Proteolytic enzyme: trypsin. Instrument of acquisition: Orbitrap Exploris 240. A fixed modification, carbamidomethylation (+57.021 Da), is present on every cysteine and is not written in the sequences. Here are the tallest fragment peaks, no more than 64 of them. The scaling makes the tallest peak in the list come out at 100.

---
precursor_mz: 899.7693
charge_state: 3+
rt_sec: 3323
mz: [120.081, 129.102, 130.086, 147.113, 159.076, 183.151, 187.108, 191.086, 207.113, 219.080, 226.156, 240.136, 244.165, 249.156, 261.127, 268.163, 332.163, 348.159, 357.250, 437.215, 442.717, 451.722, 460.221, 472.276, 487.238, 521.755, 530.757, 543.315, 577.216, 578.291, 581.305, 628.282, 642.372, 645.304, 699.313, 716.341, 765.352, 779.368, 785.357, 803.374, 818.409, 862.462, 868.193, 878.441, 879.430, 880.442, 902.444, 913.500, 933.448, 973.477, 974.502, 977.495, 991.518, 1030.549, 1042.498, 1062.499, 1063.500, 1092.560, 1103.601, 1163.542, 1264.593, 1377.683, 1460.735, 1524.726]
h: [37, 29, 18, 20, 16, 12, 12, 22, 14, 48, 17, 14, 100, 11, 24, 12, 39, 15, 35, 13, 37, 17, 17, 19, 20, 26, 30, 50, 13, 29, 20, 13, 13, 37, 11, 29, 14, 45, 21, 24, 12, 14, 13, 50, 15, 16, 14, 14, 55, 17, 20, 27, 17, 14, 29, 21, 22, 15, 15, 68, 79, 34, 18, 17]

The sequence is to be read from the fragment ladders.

Neutral mass 2696.286 Da (precursor m/z 899.7693, 3+).

y series read C-terminus first; origin at water plus a proton (19.018):
y1 147.113: +128.095 = K
y2 244.165: +97.052 = P
y3 357.250: +113.085 = L/I
y4 472.276: +115.026 = D
y5 543.315: +71.039 = A
y? 933.448: +390.133 = a gap that this step does not resolve
y? 1062.499: +129.051 = E
y? 1163.542: +101.043 = T
y? 1264.593: +101.051 = T
y? 1377.683: +113.090 = L/I
y? 1524.726: +147.043 = M(+15.99)
What is left from the last y ion to MH+: 1172.57 = a gap that this step does not resolve

Take a proton (1.007) as the start and read the b series from the N-terminus:
b2 219.080: +218.073 = a gap that may be A + M(+15.99), or M + S (this step gives no order)
b3 332.163: +113.083 = L/I
b4 460.221: +128.058 = Q
b6 645.304: +185.083 = a gap that may be A + N, or G + Q (this step gives no order)
b7 716.341: +71.037 = A
b8 803.374: +87.033 = S
b9 902.444: +99.070 = V
b10 973.477: +71.033 = A

Given the precursor mass, the b ion at 973.477 and the y ion at 1524.726 break bonds that are 200.10 apart: a gap that may be A + E, or L/I + S, or T + V (this step gives no order)

Result: (218.073 Da)LQ(185.083 Da)ASVA(200.10 Da)M[Oxidation]LTTE(390.133 Da)ADLPK, incomplete where a mass is shown. Leu and Ile weigh the same, so both are written L.

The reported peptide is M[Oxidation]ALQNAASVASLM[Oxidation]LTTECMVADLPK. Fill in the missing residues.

The gap of 218.073 is M[Oxidation]A, calculated 218.073.
The gap of 185.083 is NA, calculated 185.080.
The gap of 200.10 is SL, calculated 200.116.
The gap of 390.133 is C[Carbamidomethyl]MV, calculated 390.140.
Its calculated mass is 2696.289 Da, and the precursor gives 2696.286.

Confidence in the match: very high
Interpreted peaks: 147.113 y1 | 244.165 y2 | 357.250 y3 | 472.276 y4 | 543.315 y5 | 933.448 y8 | 1062.499 y9 | 1163.542 y10 | 1264.593 y11 | 1377.683 y12 | 1524.726 y13 | 219.080 b2 | 332.163 b3 | 460.221 b4 | 645.304 b6 | 716.341 b7 | 803.374 b8 | 902.444 b9 | 973.477 b10 | 129.102 y1-18 | 130.086 y1-17 | 226.156 y2-18 | 268.163 b3-64 | 581.305 b6-64 | 628.282 b6-17 | 699.313 b7-17 | 785.357 b8-18 | 1042.498 b11-18 | 191.086 a2 | 878.441 parent-64^3 | 159.076 internal AS | 187.108 internal SV | 261.127 internal LM[Oxidation] | 348.159 internal SLM[Oxidation] | 1063.500 y9+i